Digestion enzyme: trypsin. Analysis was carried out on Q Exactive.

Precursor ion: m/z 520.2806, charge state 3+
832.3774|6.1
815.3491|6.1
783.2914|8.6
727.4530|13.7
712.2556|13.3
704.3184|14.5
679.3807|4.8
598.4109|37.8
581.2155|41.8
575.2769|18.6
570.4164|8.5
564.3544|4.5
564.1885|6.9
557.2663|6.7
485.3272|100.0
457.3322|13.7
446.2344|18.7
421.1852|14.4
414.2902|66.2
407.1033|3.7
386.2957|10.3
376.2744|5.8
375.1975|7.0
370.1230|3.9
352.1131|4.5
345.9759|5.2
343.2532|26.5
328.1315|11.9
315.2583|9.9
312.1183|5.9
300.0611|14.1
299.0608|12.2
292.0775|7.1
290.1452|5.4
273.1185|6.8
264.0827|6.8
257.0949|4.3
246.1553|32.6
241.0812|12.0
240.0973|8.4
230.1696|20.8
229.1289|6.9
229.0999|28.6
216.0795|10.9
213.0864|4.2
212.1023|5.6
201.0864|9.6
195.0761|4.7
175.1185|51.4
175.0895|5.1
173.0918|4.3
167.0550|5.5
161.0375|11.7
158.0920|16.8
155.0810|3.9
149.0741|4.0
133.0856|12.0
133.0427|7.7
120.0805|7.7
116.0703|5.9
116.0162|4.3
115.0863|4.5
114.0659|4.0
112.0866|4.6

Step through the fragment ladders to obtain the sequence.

Converting the precursor at m/z 520.2806 (3+) to neutral mass gives 1557.820 Da.

Here is the y series, read from the C-terminus and starting from water plus a proton (19.018):
y1 175.1185: +156.1007 = R
y2 246.1553: +71.0368 = A
y3 375.1975: +129.0422 = E
y4 446.2344: +71.0369 = A
y5 575.2769: +129.0425 = E
y6 704.3184: +129.0415 = E
y7 832.3774: +128.0590 = Q
From the last y ion to the intact peptide (MH+): 726.45 = residues left unassigned

b ions read from the N-terminal end; the starting point is a proton (1.007):
b1 343.2532: +342.2459 = L/I with the terminal +229.16
b2 414.2902: +71.0370 = A
b3 485.3272: +71.0370 = A
b4 598.4109: +113.0837 = L/I
b5 727.4530: +129.0421 = E

Sequence matched: (+229.16)-LAALEQEEAEAR (theoretical mass 1557.820 Da). The ladders do not distinguish L from I.

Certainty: 99%
Assigned peaks:
112.0866 → Imm-R-NH3
158.0920 → y1-NH3
173.0918 → EA-CO internal
175.1185 → y1
201.0864 → EA internal
229.1289 → y2-NH3
230.1696 → cleaved tag
246.1553 → y2
315.2583 → a1
343.2532 → b1
375.1975 → y3
386.2957 → a2
414.2902 → b2
446.2344 → y4
457.3322 → a3
485.3272 → b3
557.2663 → y5-H2O
570.4164 → a4
575.2769 → y5
598.4109 → b4
704.3184 → y6
727.4530 → b5
815.3491 → y7-NH3
832.3774 → y7